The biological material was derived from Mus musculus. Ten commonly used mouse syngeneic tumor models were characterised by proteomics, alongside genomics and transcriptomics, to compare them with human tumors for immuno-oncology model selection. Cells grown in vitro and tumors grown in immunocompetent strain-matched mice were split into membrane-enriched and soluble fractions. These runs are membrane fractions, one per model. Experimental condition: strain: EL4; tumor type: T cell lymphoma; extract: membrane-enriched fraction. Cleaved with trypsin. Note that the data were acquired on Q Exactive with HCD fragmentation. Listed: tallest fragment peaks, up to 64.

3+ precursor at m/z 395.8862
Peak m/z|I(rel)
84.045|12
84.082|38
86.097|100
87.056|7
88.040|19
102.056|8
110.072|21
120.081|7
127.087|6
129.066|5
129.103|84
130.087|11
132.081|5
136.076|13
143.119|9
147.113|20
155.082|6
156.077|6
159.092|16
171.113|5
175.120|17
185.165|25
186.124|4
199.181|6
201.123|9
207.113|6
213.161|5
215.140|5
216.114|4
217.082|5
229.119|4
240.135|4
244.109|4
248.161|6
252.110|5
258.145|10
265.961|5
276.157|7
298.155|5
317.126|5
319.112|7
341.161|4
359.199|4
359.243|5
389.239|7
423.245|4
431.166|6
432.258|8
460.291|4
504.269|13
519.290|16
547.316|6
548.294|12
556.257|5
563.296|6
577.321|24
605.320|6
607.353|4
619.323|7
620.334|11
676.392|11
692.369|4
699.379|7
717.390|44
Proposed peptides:
  PGWKPTSGSLR (prob. 0.99)
Modifications: none | Chemical formula: C53H84N16O15 | Theoretical neutral mass: 1184.6302 Da | Error: +5.5 ppm | Backbone bonds with an ion: 7 of 10 | Source protein: Adhesion G protein-coupled receptor E5 (Adgre5, Q9Z0M6) | Protein positions: 244-254 | Protein's organism: Mus musculus | Measured neutral mass: 1184.637 Da
Peaks accounted for:
| m/z | ion |
|---|---|
| 84.08 | imm(K-NH3) |
| 86.10 | imm(L/I) |
| 127.09 | a2 |
| 155.08 | b2 |
| 159.09 | imm(W) |
| 175.12 | y1 |
| 240.14 | internal-GSL-H2O |
| 258.15 | internal-GSL |
| 341.16 | b3 |
| 359.20 | y7 2+ |
| 423.25 | y8 2+ |
| 432.26 | y4 |
| 519.29 | y5 |
| 548.29 | b5-H2O |
| 620.33 | y6 |
| 699.38 | y7-H2O |
| 717.39 | y7 |